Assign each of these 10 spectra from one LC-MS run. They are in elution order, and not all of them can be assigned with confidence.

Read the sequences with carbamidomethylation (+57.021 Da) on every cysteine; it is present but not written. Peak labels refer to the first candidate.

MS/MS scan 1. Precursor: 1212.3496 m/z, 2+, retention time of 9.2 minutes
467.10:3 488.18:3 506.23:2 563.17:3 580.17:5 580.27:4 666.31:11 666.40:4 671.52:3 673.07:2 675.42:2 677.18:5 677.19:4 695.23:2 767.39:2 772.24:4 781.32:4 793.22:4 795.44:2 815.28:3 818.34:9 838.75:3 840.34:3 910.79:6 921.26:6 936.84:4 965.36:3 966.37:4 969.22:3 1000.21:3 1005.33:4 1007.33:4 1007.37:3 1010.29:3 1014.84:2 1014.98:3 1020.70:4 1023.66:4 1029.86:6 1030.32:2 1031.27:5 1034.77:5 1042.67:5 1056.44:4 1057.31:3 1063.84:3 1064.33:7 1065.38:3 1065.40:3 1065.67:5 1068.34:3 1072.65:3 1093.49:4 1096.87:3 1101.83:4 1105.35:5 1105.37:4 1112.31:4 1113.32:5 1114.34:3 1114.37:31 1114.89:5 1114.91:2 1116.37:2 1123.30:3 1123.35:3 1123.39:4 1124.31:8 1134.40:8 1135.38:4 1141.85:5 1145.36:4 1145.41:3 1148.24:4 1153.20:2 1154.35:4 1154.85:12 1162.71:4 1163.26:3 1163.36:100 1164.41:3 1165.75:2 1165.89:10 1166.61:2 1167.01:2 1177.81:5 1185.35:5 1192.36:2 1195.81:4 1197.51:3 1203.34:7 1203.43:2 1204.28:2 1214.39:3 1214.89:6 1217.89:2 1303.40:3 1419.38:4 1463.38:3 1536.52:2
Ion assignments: 666.31 = y6, 781.32 = y7, 1134.40 = y10, 1112.31 = y19++, 677.19 = b6, 921.26 = b8, 1419.38 = b12, 1031.27 = b18++, 1116.37 = y10-H2O, 1203.43 = y11-H3PO4, 1192.36 = b11-H3PO4, 1163.36 = precursor-H3PO4++, 1203.34 = precursor-H2O++
Candidate peptides:
#1 AEGHS(+79.97)DDESDS(+79.97)EGS(+79.97)DSESTSR: 0.30
#2 AEGHS(+79.97)DDES(+79.97)DSEGS(+79.97)DSESTSR: 0.10
#3 something unlisted: 0.60

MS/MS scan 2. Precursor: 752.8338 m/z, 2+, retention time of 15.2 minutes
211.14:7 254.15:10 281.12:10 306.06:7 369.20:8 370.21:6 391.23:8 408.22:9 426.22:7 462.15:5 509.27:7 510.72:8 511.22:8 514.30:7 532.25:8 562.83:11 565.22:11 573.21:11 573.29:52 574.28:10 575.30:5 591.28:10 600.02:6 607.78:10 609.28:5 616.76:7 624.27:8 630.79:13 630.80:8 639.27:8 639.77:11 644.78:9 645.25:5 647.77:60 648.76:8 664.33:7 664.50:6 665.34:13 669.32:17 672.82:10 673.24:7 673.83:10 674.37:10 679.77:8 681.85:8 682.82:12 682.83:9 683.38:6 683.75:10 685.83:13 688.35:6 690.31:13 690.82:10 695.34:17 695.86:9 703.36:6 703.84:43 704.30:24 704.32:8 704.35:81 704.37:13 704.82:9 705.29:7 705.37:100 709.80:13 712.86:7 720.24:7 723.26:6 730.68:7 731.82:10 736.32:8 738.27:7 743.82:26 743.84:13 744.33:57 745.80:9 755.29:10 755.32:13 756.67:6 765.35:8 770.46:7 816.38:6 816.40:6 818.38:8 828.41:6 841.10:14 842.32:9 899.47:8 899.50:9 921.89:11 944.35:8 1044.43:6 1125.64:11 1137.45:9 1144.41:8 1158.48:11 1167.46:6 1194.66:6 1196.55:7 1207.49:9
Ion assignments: 573.29 = y5, 1207.49 = y11, 647.77 = y12++, 704.32 = y13++, 664.33 = b7, 1158.48 = b11, 679.77 = b13++, 723.26 = y6-NH3, 1196.55 = y12-H3PO4, 408.22 = b5-H2O, 509.27 = b6-H2O, 630.80 = b13-H3PO4++, 703.84 = precursor-H3PO4++, 743.84 = precursor-H2O++, 744.33 = precursor-NH3++, 704.82 = y13++ isotope
Candidate peptides:
#1 PISAGTHTS(+79.97)PEAEK: 0.70
#2 PISAGTHT(+79.97)SPEAEK: 0.25

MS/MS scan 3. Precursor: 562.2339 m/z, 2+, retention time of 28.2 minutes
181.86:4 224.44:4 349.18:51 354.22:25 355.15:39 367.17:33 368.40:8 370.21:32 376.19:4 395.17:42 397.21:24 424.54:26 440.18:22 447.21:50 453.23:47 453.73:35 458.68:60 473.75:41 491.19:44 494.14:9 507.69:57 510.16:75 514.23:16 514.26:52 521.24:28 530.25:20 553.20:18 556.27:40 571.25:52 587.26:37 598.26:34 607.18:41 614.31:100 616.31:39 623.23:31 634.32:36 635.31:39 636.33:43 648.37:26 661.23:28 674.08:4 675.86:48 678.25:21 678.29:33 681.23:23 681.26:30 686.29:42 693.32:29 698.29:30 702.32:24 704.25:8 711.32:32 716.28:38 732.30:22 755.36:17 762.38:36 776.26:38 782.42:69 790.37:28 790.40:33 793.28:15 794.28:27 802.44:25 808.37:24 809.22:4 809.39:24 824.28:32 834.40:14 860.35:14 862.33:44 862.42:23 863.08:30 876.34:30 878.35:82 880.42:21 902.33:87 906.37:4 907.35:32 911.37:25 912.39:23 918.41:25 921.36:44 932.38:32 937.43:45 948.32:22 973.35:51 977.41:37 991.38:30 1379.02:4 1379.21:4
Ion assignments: 614.31 = y6, 782.42 = y8, 510.16 = b5, 678.25 = b7, 793.28 = b8, 906.37 = b9, 977.41 = b10, 932.38 = y9-NH3, 808.37 = b9-H3PO4
Candidate peptides:
#1 SSS(+79.97)PAPADIAQ: 0.20
#2 SS(+79.97)SPAPADIAQ: 0.05
#3 S(+79.97)SSPAPADIAQ: 0.05
#4 something unlisted: 0.70

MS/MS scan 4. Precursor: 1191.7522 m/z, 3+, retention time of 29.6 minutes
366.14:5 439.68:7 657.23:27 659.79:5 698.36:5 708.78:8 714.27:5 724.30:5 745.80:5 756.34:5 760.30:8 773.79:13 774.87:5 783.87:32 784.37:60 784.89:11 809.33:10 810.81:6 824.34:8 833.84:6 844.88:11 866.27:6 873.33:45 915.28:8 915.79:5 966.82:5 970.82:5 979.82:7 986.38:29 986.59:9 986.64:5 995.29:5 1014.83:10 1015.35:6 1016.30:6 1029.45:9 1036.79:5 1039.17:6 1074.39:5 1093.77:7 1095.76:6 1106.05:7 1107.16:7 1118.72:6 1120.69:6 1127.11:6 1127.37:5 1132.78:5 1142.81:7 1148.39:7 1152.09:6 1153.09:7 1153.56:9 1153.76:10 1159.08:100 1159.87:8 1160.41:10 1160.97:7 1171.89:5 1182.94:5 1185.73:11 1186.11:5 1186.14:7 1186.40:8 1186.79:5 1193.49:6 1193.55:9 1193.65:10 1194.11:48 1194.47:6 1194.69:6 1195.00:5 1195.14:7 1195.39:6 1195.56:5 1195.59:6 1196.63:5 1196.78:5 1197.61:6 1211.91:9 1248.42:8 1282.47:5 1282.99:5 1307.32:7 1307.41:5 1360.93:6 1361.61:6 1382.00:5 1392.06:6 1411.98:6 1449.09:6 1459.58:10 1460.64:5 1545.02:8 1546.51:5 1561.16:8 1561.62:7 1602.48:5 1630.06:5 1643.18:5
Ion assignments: 657.23 = y4, 714.27 = y5, 1602.48 = y12, 866.27 = y13++, 1014.83 = y16++, 1545.02 = y25++, 708.78 = b12++, 873.33 = b15++, 986.38 = b17++, 1282.47 = b22++, 970.82 = y15-NH3++, 659.79 = b12-H3PO4++, 724.30 = b13-H3PO4++, 824.34 = b15-H3PO4++, 1159.08 = precursor-H3PO4+++, 1185.73 = precursor-H2O+++
Candidate peptides:
#1 RCPAPGDTQHS(+79.97)EEAEPEPS(+79.97)QEAES(+79.97)GS(+79.97)WER: 0.50
#2 RCPAPGDT(+79.97)QHSEEAEPEPS(+79.97)QEAES(+79.97)GS(+79.97)WER: 0.20
#3 something unlisted: 0.30

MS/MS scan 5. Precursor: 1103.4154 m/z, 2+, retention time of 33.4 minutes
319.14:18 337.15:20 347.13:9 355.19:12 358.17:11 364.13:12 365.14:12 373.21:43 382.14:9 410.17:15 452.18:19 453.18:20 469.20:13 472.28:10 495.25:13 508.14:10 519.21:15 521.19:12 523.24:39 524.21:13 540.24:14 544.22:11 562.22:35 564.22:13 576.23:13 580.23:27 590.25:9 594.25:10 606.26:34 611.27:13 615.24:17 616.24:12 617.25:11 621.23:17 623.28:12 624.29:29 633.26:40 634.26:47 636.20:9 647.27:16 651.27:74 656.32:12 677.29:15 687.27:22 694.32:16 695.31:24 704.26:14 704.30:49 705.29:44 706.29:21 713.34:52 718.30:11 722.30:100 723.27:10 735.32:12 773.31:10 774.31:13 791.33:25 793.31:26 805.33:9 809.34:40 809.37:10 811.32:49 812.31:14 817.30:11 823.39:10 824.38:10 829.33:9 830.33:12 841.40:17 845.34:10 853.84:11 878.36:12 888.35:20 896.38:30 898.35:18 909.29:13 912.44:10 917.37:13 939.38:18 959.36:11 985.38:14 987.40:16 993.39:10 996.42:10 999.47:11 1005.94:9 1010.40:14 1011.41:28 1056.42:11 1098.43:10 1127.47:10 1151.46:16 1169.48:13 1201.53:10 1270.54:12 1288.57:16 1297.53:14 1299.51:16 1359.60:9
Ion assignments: 909.29 = y8, 365.14 = b4, 452.18 = b5, 580.23 = b6, 651.27 = b7, 722.30 = b8, 809.34 = b9, 896.38 = b10, 1011.41 = b11, 1098.43 = b12, 1169.48 = b13, 1297.53 = b14, 373.21 = y4-H3PO4, 453.18 = y4-H2O, 472.28 = y5-H3PO4, 811.32 = y8-H3PO4, 939.38 = y9-H3PO4, 1010.40 = y10-H3PO4, 1299.51 = y13-H3PO4, 347.13 = b4-H2O, 562.22 = b6-H2O, 633.26 = b7-H2O, 634.26 = b7-NH3, 704.30 = b8-H2O, 705.29 = b8-NH3, 791.33 = b9-H2O, 878.36 = b10-H2O, 993.39 = b11-H2O, 1151.46 = b13-H2O, 337.15 = a4, 623.28 = a7, 694.32 = a8, 358.17 = int. SQAA, 364.13 = int. SLT(+79.97)-H2O, 382.14 = int. SLT(+79.97)
Candidate peptides:
#1 GGSYSQAASSN(+0.98)SAQGS(+79.97)DVSLT(+79.97)A: 0.90
Modified residues: deamidation on N11, phosphorylation on S16 and phosphorylation on T21; Chemical formula: C81H130N24O44P2; Calculated mass: 2204.8148 Da; Precursor error: +0.7 ppm; Intensity explained: 49%; Bond coverage: 11 of 21

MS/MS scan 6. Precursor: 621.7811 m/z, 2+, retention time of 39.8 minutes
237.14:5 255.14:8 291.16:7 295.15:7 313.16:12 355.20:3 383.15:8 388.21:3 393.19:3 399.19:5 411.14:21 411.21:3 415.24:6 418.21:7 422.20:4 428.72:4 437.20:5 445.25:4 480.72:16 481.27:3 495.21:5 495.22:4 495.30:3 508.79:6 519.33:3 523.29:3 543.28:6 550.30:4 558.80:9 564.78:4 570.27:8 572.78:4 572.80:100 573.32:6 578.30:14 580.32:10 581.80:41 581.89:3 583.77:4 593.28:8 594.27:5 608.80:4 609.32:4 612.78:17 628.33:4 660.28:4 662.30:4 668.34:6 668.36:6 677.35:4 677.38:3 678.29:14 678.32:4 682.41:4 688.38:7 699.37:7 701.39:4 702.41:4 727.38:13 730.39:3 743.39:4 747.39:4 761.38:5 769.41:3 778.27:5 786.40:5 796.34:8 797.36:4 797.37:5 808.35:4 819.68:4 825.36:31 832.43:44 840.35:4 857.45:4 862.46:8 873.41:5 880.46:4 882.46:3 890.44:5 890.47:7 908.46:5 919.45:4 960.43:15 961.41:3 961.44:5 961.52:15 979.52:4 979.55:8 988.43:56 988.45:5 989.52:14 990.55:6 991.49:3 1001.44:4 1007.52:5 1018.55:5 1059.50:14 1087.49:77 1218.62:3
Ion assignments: 255.14 = y2, 418.21 = y3, 832.43 = y7, 411.14 = b3, 678.29 = b6, 825.36 = b7, 988.43 = b8, 1087.49 = b9, 237.14 = y2-H2O, 313.16 = b3-H3PO4, 523.29 = b5-H3PO4, 660.28 = b6-H2O, 727.38 = b7-H3PO4, 989.52 = b9-H3PO4, 797.37 = a7, 960.43 = a8, 1059.50 = a9, 572.80 = precursor-H3PO4++, 612.78 = precursor-H2O++
Candidate peptides:
#1 SRS(+79.97)PLGFYVH: 0.95
Modified residues: phosphorylation on S3; Chemical formula: C54H80N15O17P; Calculated mass: 1241.5594 Da; Precursor error: -9.5 ppm; Intensity explained: 50%; Bond coverage: 5 of 9

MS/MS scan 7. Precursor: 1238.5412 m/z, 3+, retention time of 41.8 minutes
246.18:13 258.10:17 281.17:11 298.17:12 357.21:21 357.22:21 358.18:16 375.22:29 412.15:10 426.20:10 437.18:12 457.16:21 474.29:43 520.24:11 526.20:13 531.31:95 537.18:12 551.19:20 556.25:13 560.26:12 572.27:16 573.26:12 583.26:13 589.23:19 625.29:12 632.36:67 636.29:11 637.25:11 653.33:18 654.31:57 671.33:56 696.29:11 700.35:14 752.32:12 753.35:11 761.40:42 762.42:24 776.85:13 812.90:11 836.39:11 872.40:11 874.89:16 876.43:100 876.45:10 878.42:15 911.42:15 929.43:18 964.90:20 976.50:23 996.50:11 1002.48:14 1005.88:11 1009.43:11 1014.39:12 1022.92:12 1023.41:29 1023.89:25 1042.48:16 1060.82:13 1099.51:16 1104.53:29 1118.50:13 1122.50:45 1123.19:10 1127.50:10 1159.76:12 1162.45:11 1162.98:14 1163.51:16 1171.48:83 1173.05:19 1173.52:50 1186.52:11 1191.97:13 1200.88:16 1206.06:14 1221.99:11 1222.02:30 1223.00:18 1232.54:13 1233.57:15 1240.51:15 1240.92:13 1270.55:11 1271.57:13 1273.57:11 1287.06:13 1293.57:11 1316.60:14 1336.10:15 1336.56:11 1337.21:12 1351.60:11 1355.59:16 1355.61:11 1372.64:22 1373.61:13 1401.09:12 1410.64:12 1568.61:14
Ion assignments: 246.18 = y2, 375.22 = y3, 474.29 = y4, 531.31 = y5, 632.36 = y6, 761.40 = y7, 876.43 = y8, 1104.53 = y10, 1233.57 = y11, 1022.92 = y17++, 1171.48 = y20++, 1222.02 = y21++, 1336.56 = y23++, 258.10 = b3, 671.33 = b7, 1042.48 = b10, 1271.57 = b12, 1372.64 = b13, 357.22 = y3-H2O, 1014.39 = y17-NH3++, 1122.50 = y20-H3PO4++, 1162.98 = y20-NH3++, 1173.05 = y21-H3PO4++, 426.20 = b5-H2O, 653.33 = b7-H2O, 654.31 = b7-NH3, 911.42 = b9-NH3, 1355.61 = b13-NH3, 1232.54 = precursor-H2O+++, 298.17 = int. PTV
Candidate peptides:
#1 GEAVSNIQENTQTPTVQEES(+79.97)EEEEVDETGVEVK: 0.80
#2 GEAVSNIQENTQTPT(+79.97)VQEESEEEEVDETGVEVK: 0.10

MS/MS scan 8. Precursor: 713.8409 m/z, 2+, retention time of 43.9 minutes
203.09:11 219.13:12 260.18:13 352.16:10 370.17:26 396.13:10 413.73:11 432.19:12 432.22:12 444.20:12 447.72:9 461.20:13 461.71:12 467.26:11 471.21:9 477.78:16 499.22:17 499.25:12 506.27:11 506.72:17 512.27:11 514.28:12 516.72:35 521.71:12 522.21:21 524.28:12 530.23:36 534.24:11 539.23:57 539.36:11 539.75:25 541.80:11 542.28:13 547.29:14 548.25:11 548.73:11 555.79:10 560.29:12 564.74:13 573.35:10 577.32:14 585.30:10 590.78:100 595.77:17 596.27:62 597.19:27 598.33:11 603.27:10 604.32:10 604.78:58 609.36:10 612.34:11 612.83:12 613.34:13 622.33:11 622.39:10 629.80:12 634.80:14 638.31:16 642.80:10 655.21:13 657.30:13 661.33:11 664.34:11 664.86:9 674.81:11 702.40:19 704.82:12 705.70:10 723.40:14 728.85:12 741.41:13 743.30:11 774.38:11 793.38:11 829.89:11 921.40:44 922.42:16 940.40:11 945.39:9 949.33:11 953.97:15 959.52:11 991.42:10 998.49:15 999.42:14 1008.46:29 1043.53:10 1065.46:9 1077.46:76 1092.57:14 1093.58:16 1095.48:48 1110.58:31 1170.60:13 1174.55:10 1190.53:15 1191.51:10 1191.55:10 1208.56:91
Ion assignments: 219.13 = y2, 506.27 = y5, 702.40 = y7, 597.19 = b5, 921.40 = b8, 1008.46 = b9, 1095.48 = b10, 548.25 = b10++, 1208.56 = b11, 604.78 = b11++, 661.33 = b12++, 370.17 = b4-H3PO4, 499.22 = b5-H3PO4, 991.42 = b9-NH3, 1077.46 = b10-H2O, 499.25 = b10-H3PO4++, 539.23 = b10-H2O++, 1110.58 = b11-H3PO4, 1190.53 = b11-H2O, 1191.51 = b11-NH3, 555.79 = b11-H3PO4++, 595.77 = b11-H2O++, 596.27 = b11-NH3++, 612.34 = b12-H3PO4++, 664.86 = precursor-H3PO4++
Candidate peptides:
#1 SNS(+79.97)VEKPVSSILS: 0.65
#2 S(+79.97)NSVEKPVSSILS: 0.35

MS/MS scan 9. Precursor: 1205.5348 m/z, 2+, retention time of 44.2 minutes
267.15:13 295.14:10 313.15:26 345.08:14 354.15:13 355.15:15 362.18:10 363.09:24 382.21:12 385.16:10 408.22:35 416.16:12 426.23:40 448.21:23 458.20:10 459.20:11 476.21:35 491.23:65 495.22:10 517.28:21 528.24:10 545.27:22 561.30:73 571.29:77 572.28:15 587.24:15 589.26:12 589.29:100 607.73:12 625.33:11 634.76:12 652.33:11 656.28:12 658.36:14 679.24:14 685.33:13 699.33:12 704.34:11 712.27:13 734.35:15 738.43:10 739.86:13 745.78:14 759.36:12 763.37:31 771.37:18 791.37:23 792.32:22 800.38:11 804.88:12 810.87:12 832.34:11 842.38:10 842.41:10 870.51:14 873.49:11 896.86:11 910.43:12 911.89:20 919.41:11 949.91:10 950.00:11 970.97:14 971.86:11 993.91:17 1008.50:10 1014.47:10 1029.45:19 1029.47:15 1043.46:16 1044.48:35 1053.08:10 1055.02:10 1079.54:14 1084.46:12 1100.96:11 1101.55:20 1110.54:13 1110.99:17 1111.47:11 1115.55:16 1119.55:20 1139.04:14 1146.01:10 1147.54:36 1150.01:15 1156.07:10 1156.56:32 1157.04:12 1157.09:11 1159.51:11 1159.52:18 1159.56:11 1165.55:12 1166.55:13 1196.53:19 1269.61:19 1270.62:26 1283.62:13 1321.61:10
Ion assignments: 491.23 = y4, 734.35 = y7, 791.37 = y8, 1115.55 = y12, 1269.61 = y14, 1043.46 = y21++, 426.23 = b4, 589.29 = b5, 800.38 = b7, 1146.01 = b23++, 408.22 = b4-H2O, 571.29 = b5-H2O, 572.28 = b5-NH3, 561.30 = a5, 1156.56 = precursor-H3PO4++, 1196.53 = precursor-H2O++, 313.15 = int. PNT, 382.21 = int. PGGLG, 476.21 = int. PNTY, 1270.62 = y14 isotope
Candidate peptides:
#1 LPNTYPNSSS(+79.97)PGPGGLGGSVHYAT: 0.65
#2 LPNTYPNSS(+79.97)SPGPGGLGGSVHYAT: 0.15
#3 LPNTYPNS(+79.97)SSPGPGGLGGSVHYAT: 0.10

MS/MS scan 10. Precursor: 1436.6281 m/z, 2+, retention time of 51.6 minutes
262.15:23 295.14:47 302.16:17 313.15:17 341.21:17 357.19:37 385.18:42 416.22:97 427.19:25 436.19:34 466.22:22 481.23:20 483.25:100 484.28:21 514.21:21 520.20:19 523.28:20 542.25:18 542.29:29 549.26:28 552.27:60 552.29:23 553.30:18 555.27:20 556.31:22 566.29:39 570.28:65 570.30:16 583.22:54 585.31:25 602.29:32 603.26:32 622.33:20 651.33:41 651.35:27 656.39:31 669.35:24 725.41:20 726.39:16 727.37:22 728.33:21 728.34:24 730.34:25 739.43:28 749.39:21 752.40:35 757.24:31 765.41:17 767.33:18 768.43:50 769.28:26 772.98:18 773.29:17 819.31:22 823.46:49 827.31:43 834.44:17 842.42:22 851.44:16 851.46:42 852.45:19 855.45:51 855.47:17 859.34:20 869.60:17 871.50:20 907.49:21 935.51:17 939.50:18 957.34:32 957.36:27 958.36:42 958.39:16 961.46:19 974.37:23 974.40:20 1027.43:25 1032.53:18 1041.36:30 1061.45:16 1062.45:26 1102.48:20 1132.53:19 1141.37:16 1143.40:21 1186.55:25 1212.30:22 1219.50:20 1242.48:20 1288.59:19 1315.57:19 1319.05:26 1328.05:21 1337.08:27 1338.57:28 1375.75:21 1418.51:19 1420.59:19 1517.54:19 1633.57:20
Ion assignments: 262.15 = y2, 416.22 = y4, 583.22 = y5, 769.28 = y7, 957.34 = y9, 728.33 = y8-H3PO4, 974.40 = y10-H3PO4, 1061.45 = y11-H3PO4, 1141.37 = y11-H2O, 1328.05 = y27-NH3++, 566.29 = b6-H2O, 752.40 = b8-H2O, 851.46 = b9-H2O, 852.45 = b9-NH3
Candidate peptides:
#1 SIPTNAVSVVSSVDSAQASDMGGES(+79.97)PGSR: 0.85
#2 something unlisted: 0.15
Modified residues: phosphorylation on S25; Chemical formula: C112H187N34O50PS; Calculated mass: 2871.2594 Da; Precursor error: -6.2 ppm; Intensity explained: 17%; Bond coverage: 5 of 28

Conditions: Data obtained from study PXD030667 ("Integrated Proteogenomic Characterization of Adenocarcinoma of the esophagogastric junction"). Species sampled: Homo sapiens. The protein sample was treated with trypsin for digestion. The measurements were made on autoflex.